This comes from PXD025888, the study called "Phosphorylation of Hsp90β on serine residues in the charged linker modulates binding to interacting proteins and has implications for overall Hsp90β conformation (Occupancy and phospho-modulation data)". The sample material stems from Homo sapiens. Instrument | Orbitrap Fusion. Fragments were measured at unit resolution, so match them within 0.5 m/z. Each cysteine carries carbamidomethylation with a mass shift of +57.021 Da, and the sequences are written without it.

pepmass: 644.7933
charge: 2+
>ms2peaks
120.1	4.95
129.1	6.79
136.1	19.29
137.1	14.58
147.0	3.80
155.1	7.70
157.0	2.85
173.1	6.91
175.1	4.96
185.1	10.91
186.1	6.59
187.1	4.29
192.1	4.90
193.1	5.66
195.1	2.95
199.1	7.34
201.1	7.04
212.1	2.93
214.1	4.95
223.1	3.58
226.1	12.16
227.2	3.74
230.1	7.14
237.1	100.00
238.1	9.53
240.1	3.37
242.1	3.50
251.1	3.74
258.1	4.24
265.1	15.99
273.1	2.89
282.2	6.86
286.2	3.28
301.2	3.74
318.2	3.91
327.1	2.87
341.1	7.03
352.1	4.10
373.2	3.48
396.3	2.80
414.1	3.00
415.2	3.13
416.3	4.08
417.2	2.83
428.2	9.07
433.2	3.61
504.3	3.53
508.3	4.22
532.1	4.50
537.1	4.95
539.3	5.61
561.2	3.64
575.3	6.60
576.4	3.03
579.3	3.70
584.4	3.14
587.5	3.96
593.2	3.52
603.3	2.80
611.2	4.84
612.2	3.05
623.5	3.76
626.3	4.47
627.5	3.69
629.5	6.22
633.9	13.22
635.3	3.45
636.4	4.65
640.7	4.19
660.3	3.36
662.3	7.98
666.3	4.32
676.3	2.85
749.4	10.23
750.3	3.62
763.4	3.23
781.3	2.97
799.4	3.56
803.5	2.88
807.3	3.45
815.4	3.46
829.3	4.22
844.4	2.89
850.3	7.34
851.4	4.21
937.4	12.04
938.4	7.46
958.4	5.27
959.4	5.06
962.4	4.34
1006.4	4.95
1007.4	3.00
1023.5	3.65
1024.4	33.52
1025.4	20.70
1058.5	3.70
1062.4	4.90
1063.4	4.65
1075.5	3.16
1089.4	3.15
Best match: TYSSTSSFSDAK(+8)
Probability: 0.99
Could also be: n/a
Modified residues: a heavy SILAC label on K12
Calculated monoisotopic mass: 1287.5710 Da
Precursor mass error: +0.8 ppm
Share of listed intensity explained: 46%
Cleavages seen: 10 of 11
From protein: Nostrin (NOSTRIN, Q8IVI9)
Position in protein: 329-340
Species: Homo sapiens
Residues the ladder does not order: T1-Y2
Peak assignments: 237.1 is a2; 1024.4 is y10; 1025.4 is y10 isotope; 136.1 is Imm-Y; 265.1 is b2; 226.1 is y2; 937.4 is y9; 749.4 is y7; 428.2 is y4; 662.3 is y6; 155.1 is y1; 938.4 is y9 isotope; 850.3 is y8; 341.1 is y3; 575.3 is y5; 120.1 is Imm-F; 1006.4 is y10-H2O; 851.4 is y8 isotope; 352.1 is b3; 750.3 is y7 isotope; 576.4 is y5 isotope